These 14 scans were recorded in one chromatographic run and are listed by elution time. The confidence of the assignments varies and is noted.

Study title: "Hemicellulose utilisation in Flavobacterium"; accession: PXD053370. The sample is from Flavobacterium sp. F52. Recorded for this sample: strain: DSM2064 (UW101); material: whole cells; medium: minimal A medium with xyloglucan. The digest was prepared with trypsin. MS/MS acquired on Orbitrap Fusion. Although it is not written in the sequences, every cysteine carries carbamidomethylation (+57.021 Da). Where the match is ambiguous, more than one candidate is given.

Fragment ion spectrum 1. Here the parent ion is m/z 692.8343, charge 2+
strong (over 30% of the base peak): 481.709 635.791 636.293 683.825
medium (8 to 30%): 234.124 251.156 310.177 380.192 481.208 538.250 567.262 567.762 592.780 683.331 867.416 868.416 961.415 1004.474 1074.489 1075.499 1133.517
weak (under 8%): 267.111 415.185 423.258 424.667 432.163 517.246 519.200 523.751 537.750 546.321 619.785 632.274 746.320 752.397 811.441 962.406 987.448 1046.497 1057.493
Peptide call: IHEHDNTNLYK with an M+1 precursor [0.90]
Fragment matches:
mz,ion
310.177,y2+
380.192,b3+
415.185,b7-H2O++
423.258,y3+
481.208,b8++
481.709,b8++ isotope
517.246,b4+
537.750,b9++
538.250,b9++ isotope
567.262,y9++
567.762,y9++ isotope
632.274,b5+
635.791,y10++
636.293,y10++ isotope
683.331,parent-H2O++
683.825,parent-NH3++
746.320,b6+
752.397,y6+
867.416,y7+
868.416,y7+ isotope
961.415,b8+
987.448,y8-NH3+
1004.474,y8+
1046.497,a9+
1074.489,b9+
1075.499,b9+ isotope
1133.517,y9+

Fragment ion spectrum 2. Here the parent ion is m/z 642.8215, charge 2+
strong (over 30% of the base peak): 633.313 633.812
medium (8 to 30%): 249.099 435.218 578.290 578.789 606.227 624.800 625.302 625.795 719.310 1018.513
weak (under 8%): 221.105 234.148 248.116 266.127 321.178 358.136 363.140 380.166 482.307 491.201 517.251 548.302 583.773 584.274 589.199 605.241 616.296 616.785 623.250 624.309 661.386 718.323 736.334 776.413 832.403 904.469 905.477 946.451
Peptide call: unassigned
Several fragments fit a peptide of similar m/z: QHNQDLINSSK, charge 2, m/z 642.32; its peaks: b2+ 266.127, y3+ 321.178, b3+ 380.166, y4+ 435.218, y5+ 548.302, b5+ 623.250, y6+ 661.386, b6+ 736.334, y7+ 776.413, y8+ 904.469, y9+ 1018.513

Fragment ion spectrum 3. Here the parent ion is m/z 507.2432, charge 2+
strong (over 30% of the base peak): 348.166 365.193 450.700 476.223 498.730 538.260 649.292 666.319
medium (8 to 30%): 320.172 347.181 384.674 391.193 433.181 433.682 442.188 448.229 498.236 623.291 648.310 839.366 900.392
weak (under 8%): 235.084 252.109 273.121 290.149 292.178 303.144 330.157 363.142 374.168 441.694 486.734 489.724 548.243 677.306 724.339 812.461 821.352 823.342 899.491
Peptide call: not identified

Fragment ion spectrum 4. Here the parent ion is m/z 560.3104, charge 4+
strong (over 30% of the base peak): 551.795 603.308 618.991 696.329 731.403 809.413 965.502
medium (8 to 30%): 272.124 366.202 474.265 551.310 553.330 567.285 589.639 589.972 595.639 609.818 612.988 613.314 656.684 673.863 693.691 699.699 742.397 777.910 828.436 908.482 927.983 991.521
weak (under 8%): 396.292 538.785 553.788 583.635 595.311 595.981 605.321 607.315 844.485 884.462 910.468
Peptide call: unidentified

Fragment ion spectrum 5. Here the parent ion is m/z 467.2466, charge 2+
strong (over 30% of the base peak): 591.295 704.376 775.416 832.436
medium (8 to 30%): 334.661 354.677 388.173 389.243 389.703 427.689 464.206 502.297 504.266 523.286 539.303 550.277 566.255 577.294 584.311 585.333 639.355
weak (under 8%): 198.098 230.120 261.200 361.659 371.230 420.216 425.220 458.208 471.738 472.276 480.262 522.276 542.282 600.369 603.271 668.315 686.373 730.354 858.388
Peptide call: TQSLDELK [0.75] / another sequence or form [0.25]
Fragment matches:
mz,ion
371.230,y3-H2O+
389.243,y3+
504.266,y4+
686.373,y6-H2O+
704.376,y6+
832.436,y7+

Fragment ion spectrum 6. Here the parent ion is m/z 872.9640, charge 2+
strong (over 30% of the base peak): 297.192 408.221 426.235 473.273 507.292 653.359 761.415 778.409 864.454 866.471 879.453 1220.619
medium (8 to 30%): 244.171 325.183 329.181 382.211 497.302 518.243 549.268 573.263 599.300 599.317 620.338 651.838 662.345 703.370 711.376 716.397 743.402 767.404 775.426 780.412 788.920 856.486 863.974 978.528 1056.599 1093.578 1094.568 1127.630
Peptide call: no reliable match

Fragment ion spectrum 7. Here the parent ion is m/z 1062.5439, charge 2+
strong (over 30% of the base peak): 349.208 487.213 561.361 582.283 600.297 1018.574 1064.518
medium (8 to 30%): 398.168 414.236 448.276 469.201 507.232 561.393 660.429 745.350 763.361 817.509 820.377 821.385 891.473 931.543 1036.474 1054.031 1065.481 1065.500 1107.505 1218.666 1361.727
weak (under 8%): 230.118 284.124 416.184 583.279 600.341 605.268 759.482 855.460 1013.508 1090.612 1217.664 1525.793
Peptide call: not identified
Several fragments fit a peptide of similar m/z: DAASAAIYGSQASNGVVLVTTK, charge 2, m/z 1062.04; its peaks: y3+ 349.208, y4+ 448.276, b6+ 487.213, y5+ 561.361, b7+ 600.297, y6+ 660.429, b8+ 763.361

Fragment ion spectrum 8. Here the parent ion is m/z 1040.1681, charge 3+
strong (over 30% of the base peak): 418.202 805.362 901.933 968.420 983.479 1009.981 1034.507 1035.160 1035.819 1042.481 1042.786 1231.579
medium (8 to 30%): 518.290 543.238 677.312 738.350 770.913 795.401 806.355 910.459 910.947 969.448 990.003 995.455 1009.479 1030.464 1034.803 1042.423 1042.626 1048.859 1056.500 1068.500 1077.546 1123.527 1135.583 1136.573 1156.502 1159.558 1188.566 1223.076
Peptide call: no reliable match

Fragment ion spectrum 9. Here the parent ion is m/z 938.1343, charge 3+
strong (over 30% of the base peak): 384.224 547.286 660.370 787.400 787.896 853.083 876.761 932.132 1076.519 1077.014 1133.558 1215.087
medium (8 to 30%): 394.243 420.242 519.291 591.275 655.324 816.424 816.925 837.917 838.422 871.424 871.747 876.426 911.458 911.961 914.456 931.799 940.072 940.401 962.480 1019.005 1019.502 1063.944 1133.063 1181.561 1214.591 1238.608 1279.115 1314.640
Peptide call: no reliable match
Several fragments fit a peptide of similar m/z: ALAQYLDNTFTPPAKPAEWYNATTK, charge 3, m/z 937.80; its peaks: b4+ 384.224, y4+ 420.242, b5+ 547.286, b6+ 660.370, b11+ 1238.608

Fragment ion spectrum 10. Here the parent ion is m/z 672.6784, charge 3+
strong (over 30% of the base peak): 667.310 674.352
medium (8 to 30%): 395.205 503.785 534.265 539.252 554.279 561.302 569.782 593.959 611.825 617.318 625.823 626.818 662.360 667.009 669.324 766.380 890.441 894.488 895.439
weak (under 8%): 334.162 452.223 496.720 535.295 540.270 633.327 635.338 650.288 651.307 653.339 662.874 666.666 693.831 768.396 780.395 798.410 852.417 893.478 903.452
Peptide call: unidentified

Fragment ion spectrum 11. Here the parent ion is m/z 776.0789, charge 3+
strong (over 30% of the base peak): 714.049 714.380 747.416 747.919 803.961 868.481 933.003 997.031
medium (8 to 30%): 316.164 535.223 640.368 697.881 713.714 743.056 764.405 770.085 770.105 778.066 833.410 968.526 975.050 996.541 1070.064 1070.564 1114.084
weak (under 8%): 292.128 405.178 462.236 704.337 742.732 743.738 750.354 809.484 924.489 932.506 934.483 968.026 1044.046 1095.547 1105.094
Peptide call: no peptide assigned

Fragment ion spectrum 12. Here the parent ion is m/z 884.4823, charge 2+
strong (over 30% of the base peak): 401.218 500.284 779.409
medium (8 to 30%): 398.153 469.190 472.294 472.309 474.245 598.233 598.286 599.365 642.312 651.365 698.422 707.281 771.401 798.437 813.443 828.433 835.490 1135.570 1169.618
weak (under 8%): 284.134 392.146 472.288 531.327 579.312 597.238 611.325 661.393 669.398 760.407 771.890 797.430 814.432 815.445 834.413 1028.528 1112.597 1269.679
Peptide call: not identified

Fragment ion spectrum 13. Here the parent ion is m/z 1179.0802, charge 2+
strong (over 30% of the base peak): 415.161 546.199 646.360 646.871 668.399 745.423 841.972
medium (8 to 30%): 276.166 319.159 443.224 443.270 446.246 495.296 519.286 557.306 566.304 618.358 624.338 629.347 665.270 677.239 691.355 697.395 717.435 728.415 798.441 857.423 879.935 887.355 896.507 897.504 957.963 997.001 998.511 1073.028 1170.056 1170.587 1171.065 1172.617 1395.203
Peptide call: no confident match

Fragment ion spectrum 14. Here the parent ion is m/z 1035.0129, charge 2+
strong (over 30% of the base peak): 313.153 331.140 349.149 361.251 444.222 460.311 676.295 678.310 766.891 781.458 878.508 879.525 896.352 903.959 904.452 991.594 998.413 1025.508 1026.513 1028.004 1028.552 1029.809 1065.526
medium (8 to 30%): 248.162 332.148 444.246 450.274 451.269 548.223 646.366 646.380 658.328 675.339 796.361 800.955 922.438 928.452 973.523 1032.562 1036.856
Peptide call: not identified